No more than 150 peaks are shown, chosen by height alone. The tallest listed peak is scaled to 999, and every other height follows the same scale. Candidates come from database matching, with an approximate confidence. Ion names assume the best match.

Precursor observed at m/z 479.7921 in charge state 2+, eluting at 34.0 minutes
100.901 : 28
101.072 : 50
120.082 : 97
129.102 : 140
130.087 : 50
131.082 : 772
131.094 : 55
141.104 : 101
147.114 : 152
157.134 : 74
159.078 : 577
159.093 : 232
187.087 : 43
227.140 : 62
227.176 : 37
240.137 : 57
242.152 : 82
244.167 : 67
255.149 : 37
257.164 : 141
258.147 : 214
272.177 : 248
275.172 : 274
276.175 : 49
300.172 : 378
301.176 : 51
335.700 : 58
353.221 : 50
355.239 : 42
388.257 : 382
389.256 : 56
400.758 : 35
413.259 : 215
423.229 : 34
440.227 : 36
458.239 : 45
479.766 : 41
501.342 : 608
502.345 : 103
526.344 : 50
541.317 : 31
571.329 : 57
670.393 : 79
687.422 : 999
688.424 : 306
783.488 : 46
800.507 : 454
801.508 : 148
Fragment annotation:
mz,ion
147.114,y1 +K
275.172,y2 +Q
388.257,y3 +L
501.342,y4 +L
687.422,y5 +W
800.507,y6 +L
400.758,y6^2
159.078,b2 +SA
458.239,b4 +LW
571.329,b5 +L
129.102,y1-H2O
130.087,y1-NH3
257.164,y2-H2O
258.147,y2-NH3
670.393,y5-NH3
335.700,y5-NH3^2
783.488,y6-NH3
440.227,b4-H2O
131.082,a2
244.167,a3
227.176,internal LL
242.152,internal LQ
272.177,internal LW-CO
300.172,internal LW
413.259,internal LWL
526.344,internal LWLL
541.317,internal WLLQ
101.072,imm Q
159.093,imm W
276.175,y2 13C
301.176,internal LW 13C
502.345,y4 13C
688.424,y5 13C
801.508,y6 13C
Possible identities:
#1 SALWLLQK	99%
Modified residues: none; Formula: C46H75N11O11; Monoisotopic mass: 957.5648 Da; Intensity explained: 90%; Bond coverage: 6 of 7; Protein: DNA polymerase I (polA, A0A1M6FAG6); Location: 402-409; Measured neutral mass: 957.570 Da

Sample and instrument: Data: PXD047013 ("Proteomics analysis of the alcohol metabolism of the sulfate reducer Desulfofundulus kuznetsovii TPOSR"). The sample derives from Desulfofundulus sp. TPOSR. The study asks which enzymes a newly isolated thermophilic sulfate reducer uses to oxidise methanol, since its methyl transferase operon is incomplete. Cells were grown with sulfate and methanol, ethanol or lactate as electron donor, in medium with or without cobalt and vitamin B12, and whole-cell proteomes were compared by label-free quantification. Sample details: strain: TPOSR (DSM 110707); genome: GCF_011393055.1; material: cells; treatment: lactate (20 mM) as electron donor; time: mid-exponential phase. The protease used was trypsin. Setup: Orbitrap Exploris 480, HCD.